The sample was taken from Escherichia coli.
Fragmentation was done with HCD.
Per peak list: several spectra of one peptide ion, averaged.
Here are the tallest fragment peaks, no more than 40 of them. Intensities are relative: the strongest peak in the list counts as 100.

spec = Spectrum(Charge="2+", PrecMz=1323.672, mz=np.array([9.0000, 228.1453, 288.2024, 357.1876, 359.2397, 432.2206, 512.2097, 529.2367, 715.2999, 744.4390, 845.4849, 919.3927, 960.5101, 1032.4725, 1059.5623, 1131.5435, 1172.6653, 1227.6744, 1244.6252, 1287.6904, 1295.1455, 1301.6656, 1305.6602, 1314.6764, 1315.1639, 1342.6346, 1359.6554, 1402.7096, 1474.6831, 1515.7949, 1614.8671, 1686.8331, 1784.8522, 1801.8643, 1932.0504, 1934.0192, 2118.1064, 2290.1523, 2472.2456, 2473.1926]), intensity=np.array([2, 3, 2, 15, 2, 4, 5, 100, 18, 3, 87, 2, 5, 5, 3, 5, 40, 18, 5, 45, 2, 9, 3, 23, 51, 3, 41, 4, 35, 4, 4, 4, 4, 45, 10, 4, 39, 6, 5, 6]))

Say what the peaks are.
y2 +IR: 288.20
y3 +A: 359.24
y8: 744.44
y9 +T: 845.48
y10 +D: 960.51
y12 +LV: 1172.67
y13 +D: 1287.69
y14 +D: 1402.71
y15 +I: 1515.79
y16 +V: 1614.87
y19 +GFI: 1932.05
y21 +GE: 2118.11
y23 +GD: 2290.15
b2 +RA: 228.15
b3 +E: 357.19
b5 +GD: 529.24
b7 +GE: 715.30
b9 +GF: 919.39
b10 +I: 1032.47
b11 +V: 1131.54
b12 +I: 1244.63
b13 +D: 1359.66
b14 +D: 1474.68
b16 +LV: 1686.83
b17 +D: 1801.86
y25-NH3: 2473.19
b5-NH3: 512.21
b13-NH3: 1342.63
prec-H2O²⁺: 1314.68
prec-NH3²⁺: 1315.16

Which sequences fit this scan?
RAEGDGEGFIVIDDLVDTGGTAVAIR
How sure: confident

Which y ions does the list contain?
y2, y3, y8, y9, y10, y12, y13, y14, y15, y16, y19, y21 and y23.

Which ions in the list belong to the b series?
b2, b3, b5, b7, b9, b10, b11, b12, b13, b14, b16 and b17.

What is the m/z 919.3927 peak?
m/z: 919.3927 | Ion: b9 | Description: the first 9 residues (RAEGDGEGF), charge 1+